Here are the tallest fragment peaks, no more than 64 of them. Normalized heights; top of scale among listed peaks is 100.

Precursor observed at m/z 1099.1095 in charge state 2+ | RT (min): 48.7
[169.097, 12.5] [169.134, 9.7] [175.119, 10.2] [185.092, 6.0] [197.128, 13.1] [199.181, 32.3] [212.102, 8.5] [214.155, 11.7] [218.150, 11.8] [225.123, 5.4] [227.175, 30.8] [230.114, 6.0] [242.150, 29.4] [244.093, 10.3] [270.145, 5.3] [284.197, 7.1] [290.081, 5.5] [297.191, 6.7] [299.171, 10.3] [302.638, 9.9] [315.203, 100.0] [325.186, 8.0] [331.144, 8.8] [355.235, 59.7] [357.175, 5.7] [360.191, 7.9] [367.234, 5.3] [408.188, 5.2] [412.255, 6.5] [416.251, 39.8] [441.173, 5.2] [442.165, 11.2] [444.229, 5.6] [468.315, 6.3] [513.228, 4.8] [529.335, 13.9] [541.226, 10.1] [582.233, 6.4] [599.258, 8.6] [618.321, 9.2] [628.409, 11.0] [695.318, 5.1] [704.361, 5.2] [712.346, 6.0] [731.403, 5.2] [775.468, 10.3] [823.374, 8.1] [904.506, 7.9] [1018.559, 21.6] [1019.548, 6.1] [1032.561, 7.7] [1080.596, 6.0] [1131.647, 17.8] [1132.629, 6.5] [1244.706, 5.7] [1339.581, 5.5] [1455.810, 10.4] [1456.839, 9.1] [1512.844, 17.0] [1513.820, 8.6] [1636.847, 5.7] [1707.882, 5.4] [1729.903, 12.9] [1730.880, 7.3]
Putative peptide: LLQLGC[Carbamidomethyl]GPNLLNEFVLTPAK
ID confidence: very high, 99%
Alternatives: nothing close
Precursor error: +3.1 ppm
Share of listed intensity explained: 67%
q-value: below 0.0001
Protein's organism: Echinococcus multilocularis
Precursor neutral mass: 2196.204 Da
Order not fixed by the main ion series: G5-C6, P8-L10, A19-K20
Annotation: 315.203 = y3 | 355.235 = b3 | 416.251 = y4 | 199.181 = a2 | 227.175 = b2 | 242.150 = int(LQ) | 1018.559 = y9 | 1131.647 = y10 | 1512.844 = y14 | 529.335 = y5 | 1729.903 = y16 | 169.097 = int(PA) | 218.150 = y2 | 214.155 = int(LQ-CO) | 628.409 = y6 | 1455.810 = y13 | 775.468 = y7 | 299.171 = int(QLG) | 244.093 = int(NE) | 331.144 = int(LGC[Carbamidomethyl]) | 212.102 = int(PN) | 325.186 = int(PNL) | 904.506 = y8 | 297.191 = y3-H2O | 412.255 = int(LQLG) | 468.315 = b4 | 357.175 = int(LNE) | 270.145 = int(TPA)

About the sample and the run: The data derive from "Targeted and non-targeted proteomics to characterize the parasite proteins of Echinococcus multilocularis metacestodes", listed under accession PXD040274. Sample organism: Echinococcus multilocularis. The enzyme used for digestion was trypsin. How were the ions fragmented? By HCD.